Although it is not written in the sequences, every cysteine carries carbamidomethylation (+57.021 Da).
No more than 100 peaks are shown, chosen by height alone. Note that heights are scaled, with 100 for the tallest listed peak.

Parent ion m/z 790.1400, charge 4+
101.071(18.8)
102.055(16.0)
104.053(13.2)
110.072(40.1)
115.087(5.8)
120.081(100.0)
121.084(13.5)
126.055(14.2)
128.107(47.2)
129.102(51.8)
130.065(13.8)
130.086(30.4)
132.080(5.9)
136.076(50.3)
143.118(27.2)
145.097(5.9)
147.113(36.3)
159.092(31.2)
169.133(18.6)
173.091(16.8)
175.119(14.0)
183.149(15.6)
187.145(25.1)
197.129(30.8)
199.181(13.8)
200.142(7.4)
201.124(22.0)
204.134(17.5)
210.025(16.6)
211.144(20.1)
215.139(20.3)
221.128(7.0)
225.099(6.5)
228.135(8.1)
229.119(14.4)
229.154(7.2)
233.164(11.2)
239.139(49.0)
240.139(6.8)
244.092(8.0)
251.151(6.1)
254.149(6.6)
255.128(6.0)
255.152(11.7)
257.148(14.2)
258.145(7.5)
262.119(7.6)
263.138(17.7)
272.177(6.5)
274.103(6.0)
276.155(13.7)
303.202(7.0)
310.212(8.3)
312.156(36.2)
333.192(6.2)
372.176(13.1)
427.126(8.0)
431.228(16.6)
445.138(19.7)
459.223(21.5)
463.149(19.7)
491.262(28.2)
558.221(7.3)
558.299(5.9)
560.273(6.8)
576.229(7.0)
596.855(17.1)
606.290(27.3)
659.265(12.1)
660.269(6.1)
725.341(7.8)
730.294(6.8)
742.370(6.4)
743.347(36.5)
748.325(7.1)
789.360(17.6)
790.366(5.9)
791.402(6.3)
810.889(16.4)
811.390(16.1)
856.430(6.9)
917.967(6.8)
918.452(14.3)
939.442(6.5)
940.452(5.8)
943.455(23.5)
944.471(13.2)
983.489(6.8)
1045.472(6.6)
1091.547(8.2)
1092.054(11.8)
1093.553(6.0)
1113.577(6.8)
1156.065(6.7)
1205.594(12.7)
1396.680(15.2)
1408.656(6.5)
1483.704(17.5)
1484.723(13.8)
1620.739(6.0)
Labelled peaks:
- y1 +K, 147.113
- y2 +W, 333.192
- y4 +GT, 491.262
- y5 +D, 606.290
- y6 +H, 743.347
- y6++, 372.176
- y7 +I, 856.430
- y8 +S, 943.455
- y10 +GL, 1113.577
- y13 +GPE, 1396.680
- y14 +S, 1483.704
- y14++, 742.370
- y15++ +H, 810.889
- y17++ +TI, 917.967
- y20++ +SFL, 1091.547
- y21++ +E, 1156.065
- y22++ +V, 1205.594
- b7, 748.325
- y1-H2O, 129.102
- y1-NH3, 130.086
- y6-H2O, 725.341
- b10-H2O, 1045.472
- int(GLS), 258.145
- int(DGT), 274.103
- imm(E), 102.055
- imm(M), 104.053
- imm(H), 110.072
- imm(F), 120.081
- imm(W), 159.092
- imm(F) isotope, 121.084
- y15++ isotope, 811.390
- y20++ isotope, 1092.054
Peptide candidates:
#1 (carb)-M(ox)NGTLTAVESFLTIHSGPEGLSIHDGTWK [99%]
Precursor error: +3.9 ppm
Protein: Saccharopine dehydrogenase-like oxidoreductase (SCCPDH, Q8NBX0)
Taxon: Homo sapiens
Order not shown by the fragments: M1-A7, S10-L12, T13-I14, G17-E19, G20-L21, G26-T27

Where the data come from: The sample analysed here came from Homo sapiens. The digesting enzyme was trypsin. MS2 fragmentation method: HCD.